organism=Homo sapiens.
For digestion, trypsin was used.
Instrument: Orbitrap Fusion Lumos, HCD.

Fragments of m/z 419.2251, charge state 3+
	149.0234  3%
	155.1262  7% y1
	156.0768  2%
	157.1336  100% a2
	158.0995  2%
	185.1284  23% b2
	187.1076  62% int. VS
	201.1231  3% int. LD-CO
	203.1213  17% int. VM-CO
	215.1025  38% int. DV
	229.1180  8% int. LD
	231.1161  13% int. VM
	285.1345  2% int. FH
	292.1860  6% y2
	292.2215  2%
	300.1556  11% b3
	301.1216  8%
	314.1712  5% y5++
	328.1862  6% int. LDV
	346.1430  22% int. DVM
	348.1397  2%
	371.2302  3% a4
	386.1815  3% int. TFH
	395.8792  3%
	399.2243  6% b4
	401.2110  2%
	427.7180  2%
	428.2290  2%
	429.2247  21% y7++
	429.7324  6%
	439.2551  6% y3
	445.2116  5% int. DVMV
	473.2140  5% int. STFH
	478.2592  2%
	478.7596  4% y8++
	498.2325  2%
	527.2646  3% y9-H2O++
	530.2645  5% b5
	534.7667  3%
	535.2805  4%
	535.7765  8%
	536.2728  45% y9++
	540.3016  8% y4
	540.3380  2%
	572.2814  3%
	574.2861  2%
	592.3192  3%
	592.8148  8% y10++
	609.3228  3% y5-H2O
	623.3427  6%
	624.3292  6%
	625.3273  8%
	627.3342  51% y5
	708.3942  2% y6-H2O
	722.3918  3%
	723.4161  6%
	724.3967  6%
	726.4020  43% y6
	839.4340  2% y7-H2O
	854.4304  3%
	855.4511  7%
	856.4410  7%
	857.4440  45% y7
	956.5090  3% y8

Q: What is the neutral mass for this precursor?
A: The expression (m/z − 1.00728) × 3 evaluates to 1254.653 Da.

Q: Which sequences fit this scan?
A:
- ALDVMVSTFHK(+8.01) (99%)

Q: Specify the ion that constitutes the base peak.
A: What appears at m/z 157.1336 is a2, namely the first 2 residues (AL), charge 1+, minus CO.

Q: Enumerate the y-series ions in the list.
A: y1, y2, y3, y4, y5, y6, y7, y8, y9 and y10.